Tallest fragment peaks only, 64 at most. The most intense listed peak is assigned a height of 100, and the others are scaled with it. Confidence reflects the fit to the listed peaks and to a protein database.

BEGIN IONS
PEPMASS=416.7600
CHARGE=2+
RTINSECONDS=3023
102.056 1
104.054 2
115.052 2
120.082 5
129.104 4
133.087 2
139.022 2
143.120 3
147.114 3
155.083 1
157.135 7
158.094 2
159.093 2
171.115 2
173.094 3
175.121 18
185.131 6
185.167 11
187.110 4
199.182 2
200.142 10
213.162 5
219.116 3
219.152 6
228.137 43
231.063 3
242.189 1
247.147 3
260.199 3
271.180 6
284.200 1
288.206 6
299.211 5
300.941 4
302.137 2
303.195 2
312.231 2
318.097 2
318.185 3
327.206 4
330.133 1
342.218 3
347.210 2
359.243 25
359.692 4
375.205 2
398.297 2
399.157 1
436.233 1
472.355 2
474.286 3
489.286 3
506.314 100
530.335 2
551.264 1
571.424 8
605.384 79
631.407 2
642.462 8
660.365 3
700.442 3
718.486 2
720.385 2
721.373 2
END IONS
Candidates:
#1 GGIVFAIR: 99%
Modified residues: none
Theoretical neutral mass: 831.4967 Da
Intensity explained: 79%
Order not fixed by the main ion series: none
Annotation: y(1) 175.121 | y(2) 288.206 | y(3) 359.243 | y(4) 506.314 | y(5) 605.384 | y(5)²⁺ 303.195 | b(2) 115.052 | b(3) 228.137 | b(4) 327.206 | y(1)-NH3 158.094 | y(2)-NH3 271.180 | y(3)-NH3 342.218 | y(4)-NH3 489.286 | a(3) 200.142 | a(4) 299.211 | int GI-CO 143.120 | int AI-CO 157.135 | int GI 171.115 | int AI 185.131 | int IV-CO 185.167 | int IV 213.162 | int FA 219.116 | int VF-CO 219.152 | int VF 247.147 | int VFA 318.185 | imm F 120.082

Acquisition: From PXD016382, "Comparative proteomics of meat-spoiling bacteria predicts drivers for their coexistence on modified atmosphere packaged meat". Conditions of this sample: material: bacterial cells; medium: meat simulation medium; time: exponential growth phase. Proteins were proteolysed with trypsin. The instrument was Q Exactive HF-X, and the fragmentation method was HCD.